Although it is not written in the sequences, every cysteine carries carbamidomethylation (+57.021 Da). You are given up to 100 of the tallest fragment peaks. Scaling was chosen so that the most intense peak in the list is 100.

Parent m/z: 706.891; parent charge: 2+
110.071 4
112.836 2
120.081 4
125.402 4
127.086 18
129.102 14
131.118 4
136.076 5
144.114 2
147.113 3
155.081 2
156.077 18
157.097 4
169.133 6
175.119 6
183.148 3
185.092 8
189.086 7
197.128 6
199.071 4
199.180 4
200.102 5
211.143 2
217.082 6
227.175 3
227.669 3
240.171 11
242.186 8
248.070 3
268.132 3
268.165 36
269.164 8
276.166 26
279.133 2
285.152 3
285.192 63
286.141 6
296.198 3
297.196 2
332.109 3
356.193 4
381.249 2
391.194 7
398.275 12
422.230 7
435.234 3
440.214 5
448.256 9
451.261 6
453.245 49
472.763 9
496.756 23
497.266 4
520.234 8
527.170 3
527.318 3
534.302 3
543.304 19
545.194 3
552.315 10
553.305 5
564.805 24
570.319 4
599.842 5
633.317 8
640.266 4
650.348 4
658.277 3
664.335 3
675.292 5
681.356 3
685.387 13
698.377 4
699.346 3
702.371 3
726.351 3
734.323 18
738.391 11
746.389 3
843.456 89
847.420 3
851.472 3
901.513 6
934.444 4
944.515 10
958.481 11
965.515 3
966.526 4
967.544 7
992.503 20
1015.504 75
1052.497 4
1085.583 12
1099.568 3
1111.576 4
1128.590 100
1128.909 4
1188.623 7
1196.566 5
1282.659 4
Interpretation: IK[+43.0058]IGDPLLEDTR - 90%
Mods: carbamylation on K2 | Formula: C61H105N17O21 | Calculated mass: 1411.7671 Da | Share of listed intensity explained: 50% | Bonds covered: 10 of 11 | Protein's organism: Homo sapiens | Precursor neutral mass: 1411.767 Da | Residues the ladder does not order: P6-L7
Ions assigned:
- y1, 175.119
- y2, 276.166
- y3, 391.194
- y4, 520.234
- y5, 633.317
- y7, 843.456
- y7^2+, 422.230
- y8, 958.481
- y9, 1015.504
- y10, 1128.590
- y11^2+, 650.348
- b2, 285.192
- b3, 398.275
- b5, 570.319
- y11-NH3, 1282.659
- b2-NH3, 268.165
- b3-NH3, 381.249
- b5-H2O, 552.315
- prec-NH3^2+, 698.377
- PL-CO internal, 183.148
- DT-CO internal, 189.086
- DT-H2O internal, 199.071
- LL-CO internal, 199.180
- PL internal, 211.143
- DT internal, 217.082
- LL internal, 227.175
- IGD internal, 286.141

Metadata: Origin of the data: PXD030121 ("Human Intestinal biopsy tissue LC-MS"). The biological source of the sample is Homo sapiens. Biopsy ground in liquid nitrogen, TCA/acetone precipitation, urea solubilisation, reduction/alkylation, trypsin digestion; EASY-nLC 1200 nanoflow LC, Orbitrap Exploris 480, label-free. Recorded for this sample: material: colon biopsy tissue; clinical group: severe ulcerative colitis; treatment: none (no infliximab history). For digestion, trypsin was used. The spectra come from Orbitrap Exploris 480, and fragmentation was by HCD.